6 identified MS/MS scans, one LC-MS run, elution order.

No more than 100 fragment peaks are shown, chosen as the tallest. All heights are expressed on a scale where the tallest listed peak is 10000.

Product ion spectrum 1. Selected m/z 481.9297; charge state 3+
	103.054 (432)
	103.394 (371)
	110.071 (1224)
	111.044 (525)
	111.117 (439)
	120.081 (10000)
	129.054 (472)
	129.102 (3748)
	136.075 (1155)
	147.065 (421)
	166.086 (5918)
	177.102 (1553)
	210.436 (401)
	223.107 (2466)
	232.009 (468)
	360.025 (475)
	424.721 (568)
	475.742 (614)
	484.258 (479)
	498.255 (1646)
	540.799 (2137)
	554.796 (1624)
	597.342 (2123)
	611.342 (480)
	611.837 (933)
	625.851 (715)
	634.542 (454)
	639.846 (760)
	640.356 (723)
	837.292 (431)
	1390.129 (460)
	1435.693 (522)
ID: KRYDREFLLGF
Probability correct: 0.99
Matched intensity: 55%
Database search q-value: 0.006
Protein match: Eukaryotic translation initiation factor 4 gamma 1 (EIF4G1, Q04637)
What each peak is:
120.081,Imm-F
136.075,Imm-Y
166.086,y1
223.107,y2
424.721,b6++
498.255,b7++
554.796,b8++
611.342,b9++
639.846,b10++

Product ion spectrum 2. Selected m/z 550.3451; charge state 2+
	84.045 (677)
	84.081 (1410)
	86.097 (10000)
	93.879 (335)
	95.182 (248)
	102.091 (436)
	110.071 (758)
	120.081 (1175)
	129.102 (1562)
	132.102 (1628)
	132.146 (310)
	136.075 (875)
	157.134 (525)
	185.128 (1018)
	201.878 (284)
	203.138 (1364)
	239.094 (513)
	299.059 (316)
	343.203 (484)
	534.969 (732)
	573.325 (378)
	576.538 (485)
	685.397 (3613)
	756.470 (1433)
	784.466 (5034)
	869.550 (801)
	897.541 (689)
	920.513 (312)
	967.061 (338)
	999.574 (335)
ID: KTIREGVLAI
Probability correct: 0.90
Matched intensity: 74%
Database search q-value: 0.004
Protein match: Ig-like V-type domain-containing protein FAM187A (FAM187A, A6NFU0)
What each peak is:
84.045,Imm-E-H2O
84.081,Imm-K-NH3
86.097,Imm-L/I
132.102,y1
185.128,y2-H2O
203.138,y2
343.203,b6++
685.397,b6
756.470,a7
784.466,b7
869.550,a8
897.541,b8

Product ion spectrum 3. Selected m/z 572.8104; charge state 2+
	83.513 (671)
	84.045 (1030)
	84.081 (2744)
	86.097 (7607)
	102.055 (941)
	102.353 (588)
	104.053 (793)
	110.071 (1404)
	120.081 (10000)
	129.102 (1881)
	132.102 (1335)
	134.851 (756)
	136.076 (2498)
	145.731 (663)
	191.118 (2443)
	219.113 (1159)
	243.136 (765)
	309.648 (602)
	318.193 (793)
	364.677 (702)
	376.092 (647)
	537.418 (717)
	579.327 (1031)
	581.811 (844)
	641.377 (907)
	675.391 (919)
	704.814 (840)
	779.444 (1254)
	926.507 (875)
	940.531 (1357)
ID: FAFSLYRQL
Probability correct: 0.85
Matched intensity: 63%
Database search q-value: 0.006
Protein match: Alpha-1-antitrypsin (SERPINA1, P01009)
What each peak is:
84.045,Imm-Q-NH3
86.097,Imm-L/I
120.081,Imm-F
132.102,y1
136.076,Imm-Y
191.118,a2
219.113,b2
243.136,y2-NH3
579.327,y4
675.391,y5-NH3
779.444,y6
926.507,y7

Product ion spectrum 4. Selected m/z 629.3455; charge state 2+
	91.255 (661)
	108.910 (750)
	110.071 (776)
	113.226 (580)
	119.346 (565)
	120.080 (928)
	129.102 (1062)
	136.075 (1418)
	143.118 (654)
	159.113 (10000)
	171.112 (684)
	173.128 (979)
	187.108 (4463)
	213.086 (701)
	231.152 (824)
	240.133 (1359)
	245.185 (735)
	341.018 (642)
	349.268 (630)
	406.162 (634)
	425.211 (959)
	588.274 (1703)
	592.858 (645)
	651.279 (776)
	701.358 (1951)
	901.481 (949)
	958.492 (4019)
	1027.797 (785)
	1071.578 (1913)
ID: SVLGSLLYYSR
Probability correct: 0.99
Matched intensity: 67%
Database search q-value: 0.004
Protein match: Small integral membrane protein 26 (SMIM26, A0A096LP01)
What each peak is:
136.075,Imm-Y
143.118,internal LG-CO
159.113,a2
171.112,internal LG
187.108,b2
425.211,y3
588.274,y4
701.358,y5
901.481,y7
958.492,y8
1071.578,y9

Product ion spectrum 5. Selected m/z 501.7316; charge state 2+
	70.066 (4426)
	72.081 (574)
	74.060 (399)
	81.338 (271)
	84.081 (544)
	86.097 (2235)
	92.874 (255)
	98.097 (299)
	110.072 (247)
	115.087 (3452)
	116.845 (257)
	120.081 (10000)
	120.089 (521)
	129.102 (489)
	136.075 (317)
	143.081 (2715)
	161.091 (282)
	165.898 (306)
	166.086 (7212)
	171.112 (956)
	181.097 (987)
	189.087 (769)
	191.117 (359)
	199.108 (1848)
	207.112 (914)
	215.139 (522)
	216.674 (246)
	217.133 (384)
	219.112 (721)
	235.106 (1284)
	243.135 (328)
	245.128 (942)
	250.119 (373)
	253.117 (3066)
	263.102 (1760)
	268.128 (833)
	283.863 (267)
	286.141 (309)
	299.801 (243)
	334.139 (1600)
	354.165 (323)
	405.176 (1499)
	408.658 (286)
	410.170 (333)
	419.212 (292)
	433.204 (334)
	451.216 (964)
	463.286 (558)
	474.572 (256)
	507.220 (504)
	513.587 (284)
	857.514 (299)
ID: AAFDFPTSF
Probability correct: 0.98
Matched intensity: 81%
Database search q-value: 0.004
Protein match: Deoxyribonuclease-1-like 1 (DNASE1L1, P49184)
What each peak is:
70.066,Imm-P
74.060,Imm-T
115.087,a2
120.081,Imm-F
143.081,b2
161.091,internal TS-CO
166.086,y1
171.112,internal PT-CO
181.097,internal PT-H2O
189.087,internal TS
191.117,internal AF-CO
199.108,internal PT
217.133,internal FP-CO
219.112,internal AF
235.106,y2-H2O
245.128,internal FP
253.117,y2
263.102,internal FD
268.128,internal PTS-H2O
286.141,internal PTS
334.139,internal AFD
354.165,y3
405.176,b4
410.170,internal FDF
433.204,y4-H2O
451.216,y4
507.220,internal FDFP

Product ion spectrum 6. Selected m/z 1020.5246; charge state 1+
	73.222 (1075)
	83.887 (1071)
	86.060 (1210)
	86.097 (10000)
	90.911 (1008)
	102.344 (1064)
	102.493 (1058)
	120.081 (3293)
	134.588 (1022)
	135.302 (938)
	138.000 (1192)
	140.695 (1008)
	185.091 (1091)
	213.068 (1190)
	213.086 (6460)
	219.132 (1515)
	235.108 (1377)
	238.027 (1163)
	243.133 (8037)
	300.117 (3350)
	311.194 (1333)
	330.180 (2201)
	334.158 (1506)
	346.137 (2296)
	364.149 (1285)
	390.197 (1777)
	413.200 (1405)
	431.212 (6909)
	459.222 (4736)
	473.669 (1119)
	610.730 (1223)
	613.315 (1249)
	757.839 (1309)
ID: IEFSIPDSL
Probability correct: 0.99
Matched intensity: 74%
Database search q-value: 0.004
Protein match: Adenylate kinase 2, mitochondrial (AK2, P54819)
What each peak is:
86.097,Imm-L/I
120.081,Imm-F
185.091,internal PD-CO
213.086,internal PD
219.132,y2
235.108,internal FS
243.133,b2
300.117,internal PDS
334.158,y3
346.137,internal EFS-H2O
364.149,internal EFS
390.197,b3
413.200,y4-H2O
431.212,y4
459.222,b4-H2O
613.315,y6-H2O

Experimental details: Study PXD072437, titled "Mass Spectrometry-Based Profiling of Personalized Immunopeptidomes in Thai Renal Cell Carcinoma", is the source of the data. This sample is of Homo sapiens origin. Conditions of this sample: material: kidney tumour tissue; clinical group: renal cell carcinoma; extract: HLA class I immunopeptides (W6/32 immunoprecipitation); fraction: 8. The workflow contained no protease digestion step. Instrument for these spectra: Q Exactive HF.